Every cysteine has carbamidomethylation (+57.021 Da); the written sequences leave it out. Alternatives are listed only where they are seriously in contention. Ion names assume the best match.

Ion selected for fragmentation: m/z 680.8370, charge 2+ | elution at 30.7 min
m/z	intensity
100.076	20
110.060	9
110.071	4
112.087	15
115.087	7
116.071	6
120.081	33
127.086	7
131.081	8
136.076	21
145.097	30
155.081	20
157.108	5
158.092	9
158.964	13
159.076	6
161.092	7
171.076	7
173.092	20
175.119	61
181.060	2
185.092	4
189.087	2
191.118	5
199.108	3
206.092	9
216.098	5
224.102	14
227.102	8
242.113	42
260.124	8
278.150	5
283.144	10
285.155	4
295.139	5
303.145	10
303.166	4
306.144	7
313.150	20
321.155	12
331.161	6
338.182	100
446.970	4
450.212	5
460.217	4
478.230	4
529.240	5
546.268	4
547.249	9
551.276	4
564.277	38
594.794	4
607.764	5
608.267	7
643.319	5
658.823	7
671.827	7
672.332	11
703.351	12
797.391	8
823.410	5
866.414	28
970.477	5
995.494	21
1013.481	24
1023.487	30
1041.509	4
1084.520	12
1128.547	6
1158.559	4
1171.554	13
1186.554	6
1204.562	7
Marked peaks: 112.087 imm. R-NH3; 120.081 imm. F; 131.081 internal SA-CO; 136.076 imm. Y; 145.097 a2; 155.081 b2-H2O; 157.108 y1-H2O; 158.092 y1-NH3; 159.076 internal SA; 161.092 internal TS-CO; 171.076 internal TS-H2O; 173.092 b2; 175.119 y1; 189.087 internal TS; 199.108 internal PE-CO; 227.102 internal PE; 242.113 b3-H2O; 260.124 b3; 303.166 a4; 306.144 internal SAF; 313.150 b4-H2O; 321.155 y2-NH3; 331.161 b4; 338.182 y2; 460.217 b5-H2O; 478.230 b5; 546.268 y4-H2O; 547.249 y4-NH3; 551.276 y8++; 564.277 y4; 594.794 y9++; 671.827 precursor-H2O++; 672.332 precursor-H2O++ isotope; 703.351 y5-NH3; 797.391 b7; 866.414 y6-NH3; 995.494 a9; 1013.481 y7-NH3; 1023.487 b9; 1084.520 y8-NH3; 1158.559 a10; 1171.554 y9-NH3; 1186.554 b10
Possible identities:
#1 ATSAFYRPEYR - 99%
Modified residues: none
Formula: C62H89N17O18
Theoretical neutral mass: 1359.6571 Da
Matched intensity: 77%
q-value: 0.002
Source protein: Plasma kallikrein (Klkb1, P26262)
Taxon: Mus musculus
Order taken from the database: A1-T2, Y6-R7, P8-E9

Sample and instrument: Organism of origin: Mus musculus. Sample details: strain: CD1; material: plasma; extract: heparin-bound fraction; health: normal pancreas. Enzyme used for proteolysis: trypsin. Spectra were acquired on Q Exactive.